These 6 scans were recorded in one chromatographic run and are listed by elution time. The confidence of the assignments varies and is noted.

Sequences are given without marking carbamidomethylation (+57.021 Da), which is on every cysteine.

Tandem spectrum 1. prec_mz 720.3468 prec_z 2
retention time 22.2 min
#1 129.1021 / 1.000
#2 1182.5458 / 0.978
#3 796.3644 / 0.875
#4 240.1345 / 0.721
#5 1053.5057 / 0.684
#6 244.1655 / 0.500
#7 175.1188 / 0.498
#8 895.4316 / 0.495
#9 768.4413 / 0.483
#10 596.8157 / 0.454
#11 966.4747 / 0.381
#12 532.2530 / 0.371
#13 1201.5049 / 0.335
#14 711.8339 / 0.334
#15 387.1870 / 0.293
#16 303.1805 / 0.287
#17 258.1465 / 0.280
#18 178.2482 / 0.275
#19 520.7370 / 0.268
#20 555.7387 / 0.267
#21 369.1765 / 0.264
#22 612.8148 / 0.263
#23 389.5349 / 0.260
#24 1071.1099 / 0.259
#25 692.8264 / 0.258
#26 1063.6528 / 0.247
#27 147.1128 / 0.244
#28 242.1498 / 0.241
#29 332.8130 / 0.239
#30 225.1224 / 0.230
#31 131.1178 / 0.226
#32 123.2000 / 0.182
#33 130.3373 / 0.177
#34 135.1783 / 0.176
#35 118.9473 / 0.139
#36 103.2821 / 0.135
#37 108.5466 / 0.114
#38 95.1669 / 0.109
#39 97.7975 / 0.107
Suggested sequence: EKESAVYTP[Oxidation]M[Oxidation]PR [0.35]; else EKESAVYTPM[Oxidation]P[Oxidation]R [0.35]; else something else [0.30]
Same sequence; the site is what is uncertain.
Assigned peaks, assuming the first: 175.1188 (y1 +R), 532.2530 (y4 +P[Oxidation]M[Oxidation]P), 796.3644 (y6 +YT), 895.4316 (y7 +V), 966.4747 (y8 +A), 1053.5057 (y9 +S), 1182.5458 (y10 +E), 258.1465 (b2 +EK), 387.1870 (b3 +E), 240.1345 (b2-H2O), 369.1765 (b3-H2O), 711.8339 (parent-NH3++)

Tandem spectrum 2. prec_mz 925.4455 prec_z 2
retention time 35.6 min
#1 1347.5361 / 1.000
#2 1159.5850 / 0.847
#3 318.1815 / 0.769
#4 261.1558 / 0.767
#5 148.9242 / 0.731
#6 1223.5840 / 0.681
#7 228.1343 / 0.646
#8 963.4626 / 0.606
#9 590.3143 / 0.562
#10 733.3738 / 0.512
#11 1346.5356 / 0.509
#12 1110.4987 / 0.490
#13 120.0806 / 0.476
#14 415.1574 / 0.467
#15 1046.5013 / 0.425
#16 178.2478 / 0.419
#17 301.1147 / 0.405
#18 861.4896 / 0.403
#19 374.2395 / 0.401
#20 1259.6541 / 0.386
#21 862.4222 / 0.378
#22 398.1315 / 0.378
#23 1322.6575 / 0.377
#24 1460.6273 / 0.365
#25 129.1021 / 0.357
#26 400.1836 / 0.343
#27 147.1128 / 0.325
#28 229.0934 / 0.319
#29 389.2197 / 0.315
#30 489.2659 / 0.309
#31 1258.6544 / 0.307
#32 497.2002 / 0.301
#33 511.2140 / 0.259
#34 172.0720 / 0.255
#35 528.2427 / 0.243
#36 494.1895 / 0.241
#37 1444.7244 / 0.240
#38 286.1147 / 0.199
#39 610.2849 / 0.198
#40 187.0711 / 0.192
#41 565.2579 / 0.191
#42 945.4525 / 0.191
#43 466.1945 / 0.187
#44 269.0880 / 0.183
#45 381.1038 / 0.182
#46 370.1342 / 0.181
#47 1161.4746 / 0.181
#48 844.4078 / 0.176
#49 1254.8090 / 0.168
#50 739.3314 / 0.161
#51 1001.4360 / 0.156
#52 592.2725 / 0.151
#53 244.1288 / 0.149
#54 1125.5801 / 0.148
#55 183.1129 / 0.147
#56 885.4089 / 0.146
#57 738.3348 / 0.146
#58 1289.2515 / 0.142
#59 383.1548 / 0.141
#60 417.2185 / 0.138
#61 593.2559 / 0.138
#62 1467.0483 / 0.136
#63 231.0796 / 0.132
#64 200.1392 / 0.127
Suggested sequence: INNGEVLM[Oxidation]TEE[Methyl]TDLNK [0.85]; else something else [0.15]
Monoisotopic mass: 1848.8775 Da
Precursor error: -0.6 ppm
Intensity explained: 54%
Assigned peaks: 147.1128 (y1 +K), 261.1558 (y2 +N), 374.2395 (y3 +L), 489.2659 (y4 +D), 590.3143 (y5 +T), 733.3738 (y6 +E[Methyl]), 862.4222 (y7 +E), 963.4626 (y8 +T), 1110.4987 (y9 +M[Oxidation]), 1223.5840 (y10 +L), 1322.6575 (y11 +V), 228.1343 (b2 +IN), 528.2427 (b5 +NGE), 129.1021 (y1-H2O), 244.1288 (y2-NH3), 844.4078 (y7-H2O), 945.4525 (y8-H2O), 1046.5013 (y9-CH4SO), 1159.5850 (y10-CH4SO), 1258.6544 (y11-CH4SO), 1444.7244 (y13-CH4SO), 511.2140 (b5-NH3), 610.2849 (b6-NH3), 200.1392 (a2), 286.1147 (internal NNG), 301.1147 (internal NGE), 400.1836 (internal NGEV), 415.1574 (internal NNGE), 1259.6541 (y11-CH4SO isotope)

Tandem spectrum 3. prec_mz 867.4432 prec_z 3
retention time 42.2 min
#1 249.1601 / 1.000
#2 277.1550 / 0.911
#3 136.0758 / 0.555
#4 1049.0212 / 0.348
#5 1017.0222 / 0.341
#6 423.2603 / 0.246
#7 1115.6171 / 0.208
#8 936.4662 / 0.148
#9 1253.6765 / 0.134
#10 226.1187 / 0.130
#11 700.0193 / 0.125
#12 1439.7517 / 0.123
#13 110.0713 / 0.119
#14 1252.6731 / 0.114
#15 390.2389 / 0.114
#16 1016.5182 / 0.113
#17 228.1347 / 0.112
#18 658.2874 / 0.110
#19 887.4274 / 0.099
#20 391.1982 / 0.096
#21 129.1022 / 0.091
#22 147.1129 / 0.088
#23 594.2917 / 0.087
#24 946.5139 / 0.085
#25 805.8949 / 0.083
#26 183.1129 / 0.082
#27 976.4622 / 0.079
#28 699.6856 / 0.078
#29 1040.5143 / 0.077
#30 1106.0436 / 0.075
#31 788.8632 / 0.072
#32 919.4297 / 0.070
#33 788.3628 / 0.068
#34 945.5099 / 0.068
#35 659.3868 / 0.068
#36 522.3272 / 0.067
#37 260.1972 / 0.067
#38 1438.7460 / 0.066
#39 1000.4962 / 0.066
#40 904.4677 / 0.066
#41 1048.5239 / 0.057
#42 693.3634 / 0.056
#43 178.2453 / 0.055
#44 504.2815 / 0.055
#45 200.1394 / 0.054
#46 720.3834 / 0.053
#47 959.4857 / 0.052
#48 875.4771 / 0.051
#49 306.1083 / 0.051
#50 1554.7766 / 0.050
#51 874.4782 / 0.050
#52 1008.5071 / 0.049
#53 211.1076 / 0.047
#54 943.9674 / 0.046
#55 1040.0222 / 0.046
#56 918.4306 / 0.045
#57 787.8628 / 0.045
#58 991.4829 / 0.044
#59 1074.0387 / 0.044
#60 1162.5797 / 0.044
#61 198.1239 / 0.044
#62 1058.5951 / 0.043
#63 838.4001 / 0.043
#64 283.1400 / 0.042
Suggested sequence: IYLNPQGM[Oxidation]LDWHGLASQHVYLK as its M+1 isotope [0.80]; else IYLNPQGMLDW[Oxidation]HGLASQHVYLK as its M+1 isotope [0.10]; else IYLNPQ[Deamidated]GM[Oxidation]LDWHGLASQHVYLK [0.05]
Assigned peaks, assuming the first: 147.1129 (y1 +K), 260.1972 (y2 +L), 423.2603 (y3 +Y), 522.3272 (y4 +V), 659.3868 (y5 +H), 874.4782 (y7 +SQ), 945.5099 (y8 +A), 1058.5951 (y9 +L), 1115.6171 (y10 +G), 1252.6731 (y11 +H), 1438.7460 (y12 +W), 1048.5239 (y18++), 277.1550 (b2 +IY), 390.2389 (b3 +L), 504.2815 (b4 +N), 129.1022 (y1-H2O), 991.4829 (y17-NH3++), 1016.5182 (y18-CH4SO++), 249.1601 (a2), 198.1239 (internal PQ-CO), 200.1394 (internal LN-CO), 226.1187 (internal PQ), 228.1347 (internal LN), 283.1400 (internal PQG), 391.1982 (internal YLN), 658.2874 (internal PQGM[Oxidation]LD), 110.0713 (imm. H), 136.0758 (imm. Y), 875.4771 (y7 isotope), 946.5139 (y8 isotope), 1017.0222 (y18-CH4SO++ isotope), 1049.0212 (y18++ isotope), 1253.6765 (y11 isotope), 1439.7517 (y12 isotope)

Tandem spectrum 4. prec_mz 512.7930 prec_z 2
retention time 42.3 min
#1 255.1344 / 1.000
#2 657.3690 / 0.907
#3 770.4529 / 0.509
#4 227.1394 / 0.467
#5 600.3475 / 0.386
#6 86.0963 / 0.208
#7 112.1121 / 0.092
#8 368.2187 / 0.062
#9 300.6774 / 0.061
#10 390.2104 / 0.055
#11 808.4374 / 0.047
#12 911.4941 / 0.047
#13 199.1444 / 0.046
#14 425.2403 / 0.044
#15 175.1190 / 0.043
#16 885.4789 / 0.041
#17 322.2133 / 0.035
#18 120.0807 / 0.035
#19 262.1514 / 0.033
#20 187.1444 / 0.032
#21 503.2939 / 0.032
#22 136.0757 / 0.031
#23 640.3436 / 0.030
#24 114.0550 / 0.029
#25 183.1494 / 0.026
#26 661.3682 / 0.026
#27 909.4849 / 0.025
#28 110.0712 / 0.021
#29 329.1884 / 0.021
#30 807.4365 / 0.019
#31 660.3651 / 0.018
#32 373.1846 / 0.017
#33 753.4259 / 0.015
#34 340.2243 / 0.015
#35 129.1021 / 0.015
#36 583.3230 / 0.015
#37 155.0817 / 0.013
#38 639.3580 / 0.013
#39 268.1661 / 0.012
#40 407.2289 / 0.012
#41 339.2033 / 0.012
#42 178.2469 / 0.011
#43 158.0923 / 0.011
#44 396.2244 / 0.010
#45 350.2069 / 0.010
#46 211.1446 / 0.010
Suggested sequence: [Delta:H(2)C(2)]-LDIGPIQSR [0.80]; else something else [0.20]
Assigned peaks: 175.1190 (y1 +R), 262.1514 (y2 +S), 390.2104 (y3 +Q), 503.2939 (y4 +I), 600.3475 (y5 +P), 300.6774 (y5++), 657.3690 (y6 +G), 329.1884 (y6++), 770.4529 (y7 +I), 885.4789 (y8 +D), 255.1344 (b2 +[Delta:H(2)C(2)]-LD), 368.2187 (b3 +I), 425.2403 (b4 +G), 158.0923 (y1-NH3), 373.1846 (y3-NH3), 583.3230 (y5-NH3), 639.3580 (y6-H2O), 640.3436 (y6-NH3), 753.4259 (y7-NH3), 350.2069 (b3-H2O), 407.2289 (b4-H2O), 112.1121 (a1), 227.1394 (a2), 340.2243 (a3), 155.0817 (internal GP), 183.1494 (internal PI-CO), 211.1446 (internal PI), 268.1661 (internal IGP), 339.2033 (internal PIQ), 396.2244 (internal GPIQ), 86.0963 (imm. L/I)

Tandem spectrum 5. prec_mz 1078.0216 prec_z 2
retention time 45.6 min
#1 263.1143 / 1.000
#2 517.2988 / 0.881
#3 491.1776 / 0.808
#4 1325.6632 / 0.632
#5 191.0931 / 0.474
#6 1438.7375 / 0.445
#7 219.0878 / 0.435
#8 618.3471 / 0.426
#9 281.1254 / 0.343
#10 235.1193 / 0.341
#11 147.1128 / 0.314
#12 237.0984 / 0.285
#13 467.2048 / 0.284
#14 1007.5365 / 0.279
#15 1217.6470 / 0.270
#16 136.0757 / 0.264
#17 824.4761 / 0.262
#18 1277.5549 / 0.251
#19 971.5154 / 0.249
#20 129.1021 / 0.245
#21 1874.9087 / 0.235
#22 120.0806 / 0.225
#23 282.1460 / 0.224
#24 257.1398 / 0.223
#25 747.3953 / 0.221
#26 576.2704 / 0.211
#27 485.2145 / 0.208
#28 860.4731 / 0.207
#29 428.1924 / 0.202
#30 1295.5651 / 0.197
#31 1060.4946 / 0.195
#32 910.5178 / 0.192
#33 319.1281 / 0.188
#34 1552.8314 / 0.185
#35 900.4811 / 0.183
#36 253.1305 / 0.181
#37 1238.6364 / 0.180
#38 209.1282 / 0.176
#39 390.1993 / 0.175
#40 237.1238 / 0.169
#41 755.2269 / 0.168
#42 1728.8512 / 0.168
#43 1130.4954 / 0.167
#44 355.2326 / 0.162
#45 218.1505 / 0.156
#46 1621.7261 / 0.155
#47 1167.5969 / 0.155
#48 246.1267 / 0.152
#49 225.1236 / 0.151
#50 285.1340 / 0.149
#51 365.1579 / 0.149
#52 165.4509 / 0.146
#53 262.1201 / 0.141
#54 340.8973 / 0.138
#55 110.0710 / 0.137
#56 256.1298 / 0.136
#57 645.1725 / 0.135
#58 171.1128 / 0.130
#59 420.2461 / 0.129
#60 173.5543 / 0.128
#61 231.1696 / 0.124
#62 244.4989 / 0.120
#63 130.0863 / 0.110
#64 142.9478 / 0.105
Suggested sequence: [Acetyl]-THFGLGNDTYFIETPTTAK [0.85]; else something else [0.15]
Monoisotopic mass: 2154.0269 Da
Precursor error: +0.8 ppm
Intensity explained: 46%
Assigned peaks: 147.1128 (y1 +K), 218.1505 (y2 +A), 420.2461 (y4 +TT), 517.2988 (y5 +P), 618.3471 (y6 +T), 747.3953 (y7 +E), 860.4731 (y8 +I), 1007.5365 (y9 +F), 1874.9087 (y17), 281.1254 (b2 +[Acetyl]-TH), 428.1924 (b3 +F), 485.2145 (b4 +G), 1295.5651 (b11), 129.1021 (y1-H2O), 130.0863 (y1-NH3), 263.1143 (b2-H2O), 467.2048 (b4-H2O), 1130.4954 (b10-H2O), 1277.5549 (b11-H2O), 1621.7261 (b14-NH3), 253.1305 (a2), 171.1128 (internal GL), 257.1398 (internal HF-CO), 285.1340 (internal HF), 110.0710 (imm. H), 120.0806 (imm. F), 136.0757 (imm. Y)

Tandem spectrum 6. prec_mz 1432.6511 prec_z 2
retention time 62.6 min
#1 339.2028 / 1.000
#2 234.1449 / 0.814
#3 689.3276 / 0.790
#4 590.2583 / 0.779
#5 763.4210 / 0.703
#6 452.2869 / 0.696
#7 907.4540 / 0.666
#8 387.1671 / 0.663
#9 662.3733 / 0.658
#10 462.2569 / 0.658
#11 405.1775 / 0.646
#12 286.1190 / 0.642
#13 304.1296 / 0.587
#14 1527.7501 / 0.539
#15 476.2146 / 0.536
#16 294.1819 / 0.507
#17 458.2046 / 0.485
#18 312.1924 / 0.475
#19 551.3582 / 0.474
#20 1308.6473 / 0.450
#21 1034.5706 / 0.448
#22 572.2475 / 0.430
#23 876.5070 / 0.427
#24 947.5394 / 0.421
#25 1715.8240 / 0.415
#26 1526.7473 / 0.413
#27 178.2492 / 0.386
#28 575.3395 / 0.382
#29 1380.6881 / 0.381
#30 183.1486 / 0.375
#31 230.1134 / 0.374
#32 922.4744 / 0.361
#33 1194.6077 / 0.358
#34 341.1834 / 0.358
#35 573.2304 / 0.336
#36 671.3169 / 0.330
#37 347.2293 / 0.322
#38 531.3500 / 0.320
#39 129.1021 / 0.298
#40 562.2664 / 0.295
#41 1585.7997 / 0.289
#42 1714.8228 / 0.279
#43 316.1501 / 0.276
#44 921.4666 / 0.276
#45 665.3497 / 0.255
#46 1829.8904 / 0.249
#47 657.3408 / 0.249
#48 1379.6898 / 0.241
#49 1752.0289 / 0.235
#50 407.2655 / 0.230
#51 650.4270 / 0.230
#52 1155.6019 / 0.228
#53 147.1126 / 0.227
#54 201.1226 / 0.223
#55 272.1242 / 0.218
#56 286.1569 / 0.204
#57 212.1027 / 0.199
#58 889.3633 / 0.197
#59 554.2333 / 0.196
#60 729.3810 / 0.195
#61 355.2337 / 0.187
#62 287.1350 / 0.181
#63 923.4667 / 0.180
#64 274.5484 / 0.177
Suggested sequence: [Acetyl]-FNTANVTDMNGMFANCSALTSLDLSK [0.90]
Monoisotopic mass: 2863.2827 Da
Precursor error: +1.7 ppm
Intensity explained: 61%
Assigned peaks: 147.1126 (y1 +K), 234.1449 (y2 +S), 347.2293 (y3 +L), 462.2569 (y4 +D), 575.3395 (y5 +L), 662.3733 (y6 +S), 763.4210 (y7 +T), 876.5070 (y8 +L), 947.5394 (y9 +A), 1034.5706 (y10 +S), 1194.6077 (y11 +C), 1308.6473 (y12 +N), 1379.6898 (y13 +A), 1526.7473 (y14 +F), 1714.8228 (y16 +GM), 304.1296 (b2 +[Acetyl]-FN), 405.1775 (b3 +T), 476.2146 (b4 +A), 590.2583 (b5 +N), 689.3276 (b6 +V), 129.1021 (y1-H2O), 286.1190 (b2-H2O), 387.1671 (b3-H2O), 458.2046 (b4-H2O), 572.2475 (b5-H2O), 573.2304 (b5-NH3), 671.3169 (b6-H2O), 562.2664 (a5), 201.1226 (internal VT), 287.1350 (internal NTA), 316.1501 (internal VTD), 1380.6881 (y13 isotope), 1527.7501 (y14 isotope), 1715.8240 (y16 isotope)

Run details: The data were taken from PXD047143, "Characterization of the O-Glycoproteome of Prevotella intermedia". The origin of the sample is Prevotella intermedia ATCC 25611 = DSM 20706. Prevotella intermedia was fractionated into membrane, soluble, detergent-extracted inner membrane and outer membrane vesicle samples to characterise its O-glycoproteome. Some membrane and vesicle samples were partially deglycosylated with trifluoromethanesulfonic acid. Proteins were separated by SDS-PAGE into 12 gel segments, digested and analysed by LC-MS/MS. Sample details: strain: ATCC 25611. Peptides were produced with trypsin as the protease. Note that the instrument was Orbitrap Fusion Lumos.